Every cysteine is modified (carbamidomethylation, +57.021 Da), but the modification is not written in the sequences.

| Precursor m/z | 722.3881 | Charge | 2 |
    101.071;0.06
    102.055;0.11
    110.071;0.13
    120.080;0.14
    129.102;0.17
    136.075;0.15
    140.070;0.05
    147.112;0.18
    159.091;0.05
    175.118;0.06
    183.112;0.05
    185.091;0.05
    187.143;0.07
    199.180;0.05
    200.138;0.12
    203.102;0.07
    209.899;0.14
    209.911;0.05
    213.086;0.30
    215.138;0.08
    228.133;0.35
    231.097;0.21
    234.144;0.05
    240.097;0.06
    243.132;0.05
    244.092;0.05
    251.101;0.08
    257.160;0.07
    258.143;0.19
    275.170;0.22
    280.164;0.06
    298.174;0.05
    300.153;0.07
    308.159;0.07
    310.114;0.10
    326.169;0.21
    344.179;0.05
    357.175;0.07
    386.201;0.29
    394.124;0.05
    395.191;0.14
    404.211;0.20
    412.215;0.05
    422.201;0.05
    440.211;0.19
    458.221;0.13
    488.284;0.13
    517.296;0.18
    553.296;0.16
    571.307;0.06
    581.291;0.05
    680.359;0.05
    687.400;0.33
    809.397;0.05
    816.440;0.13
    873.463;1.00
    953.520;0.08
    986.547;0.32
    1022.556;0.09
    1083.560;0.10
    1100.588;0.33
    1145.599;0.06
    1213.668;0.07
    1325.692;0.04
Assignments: 873.463 (y8), 228.133 (int IN), 1100.588 (y10), 687.400 (y6), 986.547 (y9), 213.086 (b2-H2O), 386.201 (y3-H2O), 275.170 (y2), 326.169 (b3-H2O), 231.097 (b2), 404.211 (y3), 440.211 (b4-H2O), 258.143 (y2-NH3), 147.112 (y1), 517.296 (y4), 129.102 (y1-H2O), 553.296 (b5-H2O), 816.440 (y7), 458.221 (b4), 200.138 (int IN-CO), 102.055 (a1), 1083.560 (y10-NH3), 215.138 (int TI), 357.175 (int LGEG), 257.160 (y2-H2O), 300.153 (int LGE), 203.102 (a2), 1213.668 (y11), 187.143 (int TI-CO), 571.307 (b5), 101.071 (immonium Q), 244.092 (int GEG), 243.132 (int IE), 344.179 (b3)
Possible peptides:
- ETINLGEGLIEQK (0.99)
Modified residues: none; Mass error: -0.0 ppm; Intensity explained: 73%; Measured neutral mass: 1442.762 Da; Stretches of unproven order: E1-T2, G8-L9

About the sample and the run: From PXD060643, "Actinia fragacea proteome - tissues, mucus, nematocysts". The sample is from Actinia fragacea. Recorded for this sample: extract: SDT buffer protein extract, trypsin digest. Proteins were cut into peptides with trypsin. The mass spectrometer was Q Exactive HF.